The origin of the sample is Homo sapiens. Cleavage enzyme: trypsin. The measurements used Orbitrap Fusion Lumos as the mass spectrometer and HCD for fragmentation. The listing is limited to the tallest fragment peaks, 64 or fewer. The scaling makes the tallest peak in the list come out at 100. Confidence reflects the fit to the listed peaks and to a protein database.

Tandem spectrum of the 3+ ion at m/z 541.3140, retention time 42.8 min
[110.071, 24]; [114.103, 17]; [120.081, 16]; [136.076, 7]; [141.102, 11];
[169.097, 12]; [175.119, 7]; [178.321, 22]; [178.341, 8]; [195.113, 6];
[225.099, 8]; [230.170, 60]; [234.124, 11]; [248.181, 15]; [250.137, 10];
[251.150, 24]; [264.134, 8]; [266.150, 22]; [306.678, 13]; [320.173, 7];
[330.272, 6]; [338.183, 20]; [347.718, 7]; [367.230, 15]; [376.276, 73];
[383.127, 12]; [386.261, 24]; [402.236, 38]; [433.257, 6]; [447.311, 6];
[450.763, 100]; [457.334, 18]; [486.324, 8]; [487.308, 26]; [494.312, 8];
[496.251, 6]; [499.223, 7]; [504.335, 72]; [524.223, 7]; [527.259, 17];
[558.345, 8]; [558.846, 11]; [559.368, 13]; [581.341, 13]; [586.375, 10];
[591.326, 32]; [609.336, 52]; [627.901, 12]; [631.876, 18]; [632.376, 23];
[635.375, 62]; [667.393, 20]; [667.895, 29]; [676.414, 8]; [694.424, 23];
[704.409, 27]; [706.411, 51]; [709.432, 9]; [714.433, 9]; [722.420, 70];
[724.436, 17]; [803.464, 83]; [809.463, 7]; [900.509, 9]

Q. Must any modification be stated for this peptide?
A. Yes. Mods: a TMT 6/10/11-plex tag on K13.

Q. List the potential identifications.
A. IHSITGLPPAMQK[TMT6plex]
Estimated probability: 0.99
Runners-up: nothing close

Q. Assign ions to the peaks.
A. Imm-H at 110.071, internal PA-CO at 141.102, internal PA at 169.097, internal PP at 195.113, internal HS at 225.099, tag ion at 230.170, b2 at 251.150, internal PPA at 266.150, b3-H2O at 320.173, b3 at 338.183, y1 at 376.276, y5^2+ at 402.236, b4-H2O at 433.257, y6^2+ at 450.763, y2-H2O at 486.324, y2-NH3 at 487.308, y2 at 504.335, a6 at 581.341, b6-H2O at 591.326, b6 at 609.336, y3 at 635.375, a7 at 694.424, b7-H2O at 704.409, y4 at 706.411, b7 at 722.420, y5 at 803.464